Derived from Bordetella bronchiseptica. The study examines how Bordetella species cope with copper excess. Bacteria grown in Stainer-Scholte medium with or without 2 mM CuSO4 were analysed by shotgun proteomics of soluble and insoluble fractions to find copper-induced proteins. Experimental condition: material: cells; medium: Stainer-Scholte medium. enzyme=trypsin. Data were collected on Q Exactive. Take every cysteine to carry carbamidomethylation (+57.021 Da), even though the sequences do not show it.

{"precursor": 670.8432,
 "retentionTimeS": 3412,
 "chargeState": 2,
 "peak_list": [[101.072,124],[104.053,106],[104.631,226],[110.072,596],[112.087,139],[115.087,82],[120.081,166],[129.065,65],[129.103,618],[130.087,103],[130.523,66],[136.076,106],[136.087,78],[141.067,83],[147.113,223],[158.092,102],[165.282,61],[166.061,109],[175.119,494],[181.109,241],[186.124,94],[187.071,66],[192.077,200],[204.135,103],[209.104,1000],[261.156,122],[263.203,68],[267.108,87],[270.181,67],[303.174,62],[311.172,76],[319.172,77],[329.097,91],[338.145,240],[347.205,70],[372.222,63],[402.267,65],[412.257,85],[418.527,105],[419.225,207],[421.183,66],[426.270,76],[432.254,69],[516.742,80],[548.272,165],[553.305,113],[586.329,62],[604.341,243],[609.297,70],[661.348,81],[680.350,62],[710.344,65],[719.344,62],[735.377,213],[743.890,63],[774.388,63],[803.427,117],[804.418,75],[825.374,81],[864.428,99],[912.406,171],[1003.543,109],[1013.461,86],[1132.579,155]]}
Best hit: AHETVAAIESAGGK
Est. probability: 99%
Other contenders: none close
Calculated mass: 1339.6732 Da; Precursor mass error: -1.0 ppm; Taxon: Bordetella bronchiseptica; Residues the ladder does not order: A1-H2, T4-V5, S10-A11
Peak annotations: {"209.10": "b2", "129.10": "y1-H2O", "110.07": "immonium H", "181.11": "a2", "338.15": "b3", "147.11": "y1", "419.23": "y5", "548.27": "y6", "1132.58": "y12", "261.16": "y3", "803.43": "y9", "1003.54": "y11", "204.14": "y2", "130.09": "y1-NH3", "186.12": "y2-H2O", "661.35": "y7", "609.30": "b6", "421.18": "b4-H2O"}